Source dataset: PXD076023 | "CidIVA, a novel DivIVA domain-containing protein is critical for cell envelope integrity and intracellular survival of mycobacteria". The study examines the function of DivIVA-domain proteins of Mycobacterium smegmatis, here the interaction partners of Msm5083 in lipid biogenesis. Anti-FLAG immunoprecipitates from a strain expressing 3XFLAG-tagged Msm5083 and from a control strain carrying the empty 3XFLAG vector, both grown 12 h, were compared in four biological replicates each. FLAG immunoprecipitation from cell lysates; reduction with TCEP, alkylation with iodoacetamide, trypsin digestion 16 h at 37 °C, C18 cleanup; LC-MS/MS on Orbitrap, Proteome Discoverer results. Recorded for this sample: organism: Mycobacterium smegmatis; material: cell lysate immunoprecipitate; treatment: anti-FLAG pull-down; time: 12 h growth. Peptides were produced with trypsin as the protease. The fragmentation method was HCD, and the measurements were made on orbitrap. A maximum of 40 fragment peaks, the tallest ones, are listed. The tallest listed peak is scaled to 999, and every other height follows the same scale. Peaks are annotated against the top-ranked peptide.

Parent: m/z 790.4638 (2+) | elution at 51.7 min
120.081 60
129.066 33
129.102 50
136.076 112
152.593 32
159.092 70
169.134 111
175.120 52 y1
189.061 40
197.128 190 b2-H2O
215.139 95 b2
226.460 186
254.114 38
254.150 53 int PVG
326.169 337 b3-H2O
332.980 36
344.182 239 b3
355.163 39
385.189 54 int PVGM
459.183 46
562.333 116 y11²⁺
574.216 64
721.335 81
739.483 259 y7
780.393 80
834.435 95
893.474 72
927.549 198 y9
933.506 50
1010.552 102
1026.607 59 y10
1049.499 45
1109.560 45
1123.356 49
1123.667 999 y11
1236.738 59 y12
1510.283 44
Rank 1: LTELPVGMPVAVVVR (confidence 0.99)
Formula: C72H126N18O19S
Monoisotopic mass: 1578.9167 Da
Mass error: -2.3 ppm
Intensity explained: 63%
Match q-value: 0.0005